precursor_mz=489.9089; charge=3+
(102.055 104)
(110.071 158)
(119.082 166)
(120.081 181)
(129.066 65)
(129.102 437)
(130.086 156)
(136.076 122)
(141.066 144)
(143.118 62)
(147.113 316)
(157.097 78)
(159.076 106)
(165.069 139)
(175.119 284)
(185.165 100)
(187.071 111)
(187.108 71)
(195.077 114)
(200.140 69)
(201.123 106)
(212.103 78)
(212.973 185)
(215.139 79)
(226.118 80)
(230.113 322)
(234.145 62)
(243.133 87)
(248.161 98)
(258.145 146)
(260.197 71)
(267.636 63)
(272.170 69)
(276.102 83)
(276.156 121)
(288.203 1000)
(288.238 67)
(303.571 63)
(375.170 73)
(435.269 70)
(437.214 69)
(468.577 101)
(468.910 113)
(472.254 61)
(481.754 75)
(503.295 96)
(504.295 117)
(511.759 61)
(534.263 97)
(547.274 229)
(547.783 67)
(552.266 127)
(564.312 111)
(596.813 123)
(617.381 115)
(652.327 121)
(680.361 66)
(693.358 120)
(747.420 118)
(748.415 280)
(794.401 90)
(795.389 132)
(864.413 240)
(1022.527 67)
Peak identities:
147.113,y1 +K
276.156,y2 +E
552.266,y4 +FE
680.361,y5 +K
795.389,y6 +D
1022.527,y8 +NI
511.759,y8²⁺
547.274,y9²⁺ +A
596.813,y10²⁺ +V
276.102,b2 +M(+15.99)Q
375.170,b3 +V
129.102,y1-H2O
130.086,y1-NH3
258.145,y2-H2O
534.263,y4-H2O
267.636,y4-H2O²⁺
652.327,y11-NH3²⁺
212.103,b2-CH4SO
468.577,precursor-CH4SO³⁺
102.055,Imm-E
120.081,Imm-F
468.910,precursor-CH4SO³⁺+i
Possible sequences:
  M(+15.99)QVANIDKFEEK 99%
PTMs: oxidation on M1 | Calculated monoisotopic mass: 1466.7075 Da | Mass error: -1.8 ppm | Share of listed intensity explained: 34% | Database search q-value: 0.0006 | Measured neutral mass: 1466.705 Da

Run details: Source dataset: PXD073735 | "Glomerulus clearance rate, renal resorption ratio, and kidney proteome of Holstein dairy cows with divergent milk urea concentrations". Taxon: Bos taurus. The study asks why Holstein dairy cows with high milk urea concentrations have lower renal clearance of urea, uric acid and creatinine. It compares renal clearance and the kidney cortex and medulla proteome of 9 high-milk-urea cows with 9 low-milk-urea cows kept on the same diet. The sample: strain: German Holstein; material: kidney cortex and medulla; medium: total mixed ration, 15% crude protein. Proteolysis was carried out with trypsin. Instrument of acquisition: Q Exactive HF.